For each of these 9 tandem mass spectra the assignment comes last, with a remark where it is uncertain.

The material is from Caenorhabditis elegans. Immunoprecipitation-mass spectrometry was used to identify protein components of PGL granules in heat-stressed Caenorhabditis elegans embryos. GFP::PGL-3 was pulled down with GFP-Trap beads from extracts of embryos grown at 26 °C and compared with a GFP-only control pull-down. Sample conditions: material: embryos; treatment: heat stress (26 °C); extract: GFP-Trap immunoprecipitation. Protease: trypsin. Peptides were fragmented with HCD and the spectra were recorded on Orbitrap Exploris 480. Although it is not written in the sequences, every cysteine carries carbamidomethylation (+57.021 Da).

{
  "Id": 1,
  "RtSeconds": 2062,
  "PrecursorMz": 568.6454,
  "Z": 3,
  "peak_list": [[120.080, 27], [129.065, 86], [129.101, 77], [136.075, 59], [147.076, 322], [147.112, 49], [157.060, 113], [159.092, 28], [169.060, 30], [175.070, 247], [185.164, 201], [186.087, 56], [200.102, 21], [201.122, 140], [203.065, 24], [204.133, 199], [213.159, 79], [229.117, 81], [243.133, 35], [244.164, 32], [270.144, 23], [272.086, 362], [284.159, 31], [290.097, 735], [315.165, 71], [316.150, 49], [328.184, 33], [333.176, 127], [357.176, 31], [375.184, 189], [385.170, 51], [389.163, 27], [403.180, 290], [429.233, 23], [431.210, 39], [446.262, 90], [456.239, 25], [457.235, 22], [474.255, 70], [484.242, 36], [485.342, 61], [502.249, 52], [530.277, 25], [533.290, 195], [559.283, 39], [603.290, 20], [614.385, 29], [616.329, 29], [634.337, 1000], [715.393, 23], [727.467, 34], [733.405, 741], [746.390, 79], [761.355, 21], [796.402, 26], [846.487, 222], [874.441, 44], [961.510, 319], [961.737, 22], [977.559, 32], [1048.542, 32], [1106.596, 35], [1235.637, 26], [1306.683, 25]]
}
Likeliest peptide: LVGQAEESYLEPIKK (90%)
Mods: none | Precursor error: +0.1 ppm | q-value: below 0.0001
Peak annotations: [(129.101, "y1-H2O"), (136.075, "imm. Y"), (147.112, "y1"), (185.164, "a2"), (213.159, "b2"), (485.342, "y4"), (614.385, "y5"), (727.467, "y6"), (746.390, "y13^2+"), (977.559, "y8"), (1106.596, "y9"), (1235.637, "y10"), (1306.683, "y11")]

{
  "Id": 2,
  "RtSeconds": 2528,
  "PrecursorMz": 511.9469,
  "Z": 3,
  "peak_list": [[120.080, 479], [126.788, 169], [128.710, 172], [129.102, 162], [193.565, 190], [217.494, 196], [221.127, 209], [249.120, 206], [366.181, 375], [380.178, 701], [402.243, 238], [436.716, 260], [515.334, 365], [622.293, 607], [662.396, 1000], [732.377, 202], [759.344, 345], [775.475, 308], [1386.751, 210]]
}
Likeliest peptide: (ac)-SNHIQHLFIINR (90%)
Mods: acetylation on the N-terminus | Precursor error: -1.5 ppm | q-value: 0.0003
Peak annotations: [(120.080, "imm. F"), (380.178, "b6^2+"), (402.243, "y3"), (436.716, "b7^2+"), (515.334, "y4"), (622.293, "b5"), (662.396, "y5"), (759.344, "b6"), (775.475, "y6")]

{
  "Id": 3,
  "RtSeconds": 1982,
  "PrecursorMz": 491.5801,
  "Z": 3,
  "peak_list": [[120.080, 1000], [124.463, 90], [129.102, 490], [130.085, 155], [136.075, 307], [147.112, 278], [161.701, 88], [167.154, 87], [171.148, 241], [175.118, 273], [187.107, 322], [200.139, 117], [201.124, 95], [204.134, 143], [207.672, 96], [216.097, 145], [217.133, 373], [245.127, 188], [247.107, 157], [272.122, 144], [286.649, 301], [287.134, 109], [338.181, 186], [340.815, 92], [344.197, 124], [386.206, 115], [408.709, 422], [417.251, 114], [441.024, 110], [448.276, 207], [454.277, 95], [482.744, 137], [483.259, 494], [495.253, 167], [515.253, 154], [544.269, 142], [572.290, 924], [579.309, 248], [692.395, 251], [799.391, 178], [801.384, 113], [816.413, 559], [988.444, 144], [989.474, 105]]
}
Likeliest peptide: ASQVVGDPFPHYR (99%)
Mods: none | Precursor error: -1.6 ppm | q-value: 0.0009
Peak annotations: [(120.080, "imm. F"), (136.075, "imm. Y"), (175.118, "y1"), (216.097, "int. SQ"), (217.133, "int. PF-CO"), (245.127, "int. PF"), (272.122, "int. VGD"), (286.649, "y4^2+"), (287.134, "b3"), (338.181, "y2"), (386.206, "b4"), (408.709, "y6^2+"), (544.269, "y9^2+"), (572.290, "y4"), (799.391, "y6-NH3"), (816.413, "y6")]

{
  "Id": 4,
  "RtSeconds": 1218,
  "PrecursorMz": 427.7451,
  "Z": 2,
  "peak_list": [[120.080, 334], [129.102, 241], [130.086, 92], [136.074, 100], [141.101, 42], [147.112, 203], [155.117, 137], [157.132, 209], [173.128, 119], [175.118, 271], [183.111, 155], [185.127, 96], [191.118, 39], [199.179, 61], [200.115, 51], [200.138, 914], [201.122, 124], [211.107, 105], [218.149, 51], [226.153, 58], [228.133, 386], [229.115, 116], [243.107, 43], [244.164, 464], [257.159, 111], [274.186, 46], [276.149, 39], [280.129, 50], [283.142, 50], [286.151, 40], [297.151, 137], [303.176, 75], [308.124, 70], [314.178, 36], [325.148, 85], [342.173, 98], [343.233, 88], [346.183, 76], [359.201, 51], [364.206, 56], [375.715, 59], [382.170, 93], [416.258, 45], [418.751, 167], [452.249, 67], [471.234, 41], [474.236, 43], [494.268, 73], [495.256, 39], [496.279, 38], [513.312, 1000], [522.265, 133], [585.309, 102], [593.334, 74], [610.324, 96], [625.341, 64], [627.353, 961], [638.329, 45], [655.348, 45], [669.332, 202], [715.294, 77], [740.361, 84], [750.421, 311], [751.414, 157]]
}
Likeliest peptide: NLNPIQR (98%)
Mods: none | Precursor error: -1.6 ppm | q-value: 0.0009
Peak annotations: [(175.118, "y1"), (200.138, "a2"), (211.107, "b2-NH3"), (228.133, "b2"), (257.159, "y4^2+"), (286.151, "y2-NH3"), (303.176, "y2"), (314.178, "y5^2+"), (325.148, "b3-NH3"), (342.173, "b3"), (416.258, "y3"), (496.279, "y4-NH3"), (513.312, "y4"), (610.324, "y5-NH3"), (627.353, "y5")]

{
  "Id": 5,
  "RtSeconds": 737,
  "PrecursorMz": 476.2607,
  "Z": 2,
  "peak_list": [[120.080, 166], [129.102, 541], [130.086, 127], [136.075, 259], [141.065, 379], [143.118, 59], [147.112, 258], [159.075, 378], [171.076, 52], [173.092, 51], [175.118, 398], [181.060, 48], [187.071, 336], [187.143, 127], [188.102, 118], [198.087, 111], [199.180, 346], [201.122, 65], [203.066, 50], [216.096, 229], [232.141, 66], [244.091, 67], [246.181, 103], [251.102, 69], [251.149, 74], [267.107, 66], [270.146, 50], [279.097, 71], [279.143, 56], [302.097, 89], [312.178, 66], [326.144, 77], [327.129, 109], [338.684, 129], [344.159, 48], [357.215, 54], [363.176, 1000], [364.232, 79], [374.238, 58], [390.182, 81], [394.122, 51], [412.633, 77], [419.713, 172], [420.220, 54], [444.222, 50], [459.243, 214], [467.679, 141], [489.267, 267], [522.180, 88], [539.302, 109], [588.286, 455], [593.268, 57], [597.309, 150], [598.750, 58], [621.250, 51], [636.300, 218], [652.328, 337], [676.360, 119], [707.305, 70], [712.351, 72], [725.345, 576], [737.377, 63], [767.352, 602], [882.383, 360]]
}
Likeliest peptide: IIHEFHR (99%)
Mods: none | Precursor error: -1.9 ppm | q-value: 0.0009
Peak annotations: [(120.080, "imm. F"), (175.118, "y1"), (199.180, "a2"), (312.178, "y2"), (363.176, "y5^2+"), (364.232, "b3"), (419.713, "y6^2+"), (459.243, "y3"), (588.286, "y4"), (725.345, "y5")]

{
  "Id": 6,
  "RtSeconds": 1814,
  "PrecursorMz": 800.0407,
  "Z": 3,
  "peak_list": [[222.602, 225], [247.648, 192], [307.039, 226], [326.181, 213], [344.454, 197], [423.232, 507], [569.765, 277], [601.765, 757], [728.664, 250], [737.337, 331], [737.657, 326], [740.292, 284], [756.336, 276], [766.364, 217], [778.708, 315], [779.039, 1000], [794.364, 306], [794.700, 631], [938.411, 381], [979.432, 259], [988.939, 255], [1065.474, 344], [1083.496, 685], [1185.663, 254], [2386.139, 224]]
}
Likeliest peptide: RYESGM(ox)PIDHITNNTETPHGL (90%)
Mods: oxidation on M6 | Precursor error: -0.7 ppm | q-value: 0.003
Peak annotations: [(326.181, "y3"), (423.232, "y4"), (601.765, "b10^2+"), (740.292, "b6"), (778.708, "precursor-CH4SO^3+"), (794.364, "precursor-NH3^3+"), (794.700, "precursor-NH3^3+ 13C"), (979.432, "b17-H2O^2+"), (1065.474, "b9"), (1083.496, "y10")]

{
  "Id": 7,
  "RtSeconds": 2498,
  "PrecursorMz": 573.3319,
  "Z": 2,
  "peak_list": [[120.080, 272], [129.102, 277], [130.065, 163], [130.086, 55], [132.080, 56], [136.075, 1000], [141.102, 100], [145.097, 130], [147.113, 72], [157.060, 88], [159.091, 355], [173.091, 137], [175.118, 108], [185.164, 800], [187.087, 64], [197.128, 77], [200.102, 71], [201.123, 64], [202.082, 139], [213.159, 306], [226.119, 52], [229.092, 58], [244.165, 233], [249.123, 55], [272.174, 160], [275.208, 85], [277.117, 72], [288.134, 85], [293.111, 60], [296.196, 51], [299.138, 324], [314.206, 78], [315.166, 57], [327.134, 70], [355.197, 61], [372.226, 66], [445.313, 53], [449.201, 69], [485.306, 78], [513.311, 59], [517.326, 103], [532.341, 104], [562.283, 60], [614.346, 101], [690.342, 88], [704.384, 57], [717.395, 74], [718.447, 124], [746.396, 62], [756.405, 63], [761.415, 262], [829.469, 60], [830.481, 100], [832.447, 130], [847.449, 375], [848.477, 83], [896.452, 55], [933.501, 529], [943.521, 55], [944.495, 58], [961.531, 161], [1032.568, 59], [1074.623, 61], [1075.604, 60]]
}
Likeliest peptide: LVTAFELQPK (99%)
Mods: none | Precursor error: +0.0 ppm | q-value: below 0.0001
Peak annotations: [(120.080, "imm. F"), (129.102, "y1-H2O"), (130.086, "y1-NH3"), (147.113, "y1"), (185.164, "a2"), (213.159, "b2"), (244.165, "y2"), (296.196, "b3-H2O"), (314.206, "b3"), (355.197, "y3-NH3"), (372.226, "y3"), (449.201, "int. TAFE"), (485.306, "y4"), (614.346, "y5"), (761.415, "y6"), (832.447, "y7"), (933.501, "y8"), (1032.568, "y9")]

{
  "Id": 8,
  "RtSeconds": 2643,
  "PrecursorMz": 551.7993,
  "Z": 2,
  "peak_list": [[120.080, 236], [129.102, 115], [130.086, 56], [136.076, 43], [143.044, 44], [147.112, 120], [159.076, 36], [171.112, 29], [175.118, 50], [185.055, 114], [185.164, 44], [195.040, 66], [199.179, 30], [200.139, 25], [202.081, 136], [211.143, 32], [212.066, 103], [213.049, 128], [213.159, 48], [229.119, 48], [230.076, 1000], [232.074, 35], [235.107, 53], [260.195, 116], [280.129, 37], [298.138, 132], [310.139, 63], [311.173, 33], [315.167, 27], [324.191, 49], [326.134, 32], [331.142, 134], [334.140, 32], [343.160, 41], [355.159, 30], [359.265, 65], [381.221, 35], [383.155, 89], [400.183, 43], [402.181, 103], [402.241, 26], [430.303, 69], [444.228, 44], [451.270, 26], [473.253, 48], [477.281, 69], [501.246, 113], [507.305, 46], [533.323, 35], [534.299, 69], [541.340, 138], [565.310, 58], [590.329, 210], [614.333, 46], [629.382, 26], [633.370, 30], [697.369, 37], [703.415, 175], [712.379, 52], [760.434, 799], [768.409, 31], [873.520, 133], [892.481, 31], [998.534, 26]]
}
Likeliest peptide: DNIGLCAVLK (99%)
Mods: only the fixed ones | Precursor error: -1.1 ppm | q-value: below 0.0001
Peak annotations: [(129.102, "y1-H2O"), (130.086, "y1-NH3"), (147.112, "y1"), (171.112, "int. IG"), (185.164, "int. VL-CO"), (202.081, "a2"), (212.066, "b2-H2O"), (213.049, "b2-NH3"), (213.159, "int. VL"), (230.076, "b2"), (232.074, "int. CA"), (260.195, "y2"), (315.167, "a3"), (326.134, "b3-NH3"), (331.142, "int. GLC"), (343.160, "b3"), (359.265, "y3"), (383.155, "b4-NH3"), (400.183, "b4"), (402.181, "int. GLCA"), (430.303, "y4"), (444.228, "int. IGLC"), (590.329, "y5"), (703.415, "y6"), (760.434, "y7"), (873.520, "y8")]

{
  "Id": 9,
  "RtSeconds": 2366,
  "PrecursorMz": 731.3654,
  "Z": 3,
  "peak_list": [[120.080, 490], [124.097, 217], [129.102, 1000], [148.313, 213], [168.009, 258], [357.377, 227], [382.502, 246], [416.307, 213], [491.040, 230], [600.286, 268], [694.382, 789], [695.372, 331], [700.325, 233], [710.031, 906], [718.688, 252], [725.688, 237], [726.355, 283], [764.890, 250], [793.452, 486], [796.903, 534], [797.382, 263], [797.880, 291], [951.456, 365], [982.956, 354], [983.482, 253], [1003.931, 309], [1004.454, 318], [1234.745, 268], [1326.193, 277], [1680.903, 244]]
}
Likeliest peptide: KVNEEPM(ox)FAAEHVYSIVGR (60%)
Peak annotations: [(120.080, "imm. F"), (600.286, "b5"), (694.382, "y6"), (700.325, "b12^2+"), (710.031, "precursor-CH4SO^3+"), (725.688, "precursor-NH3^3+"), (764.890, "y14-CH4SO^2+"), (793.452, "y7"), (796.903, "y14^2+"), (982.956, "y17^2+")]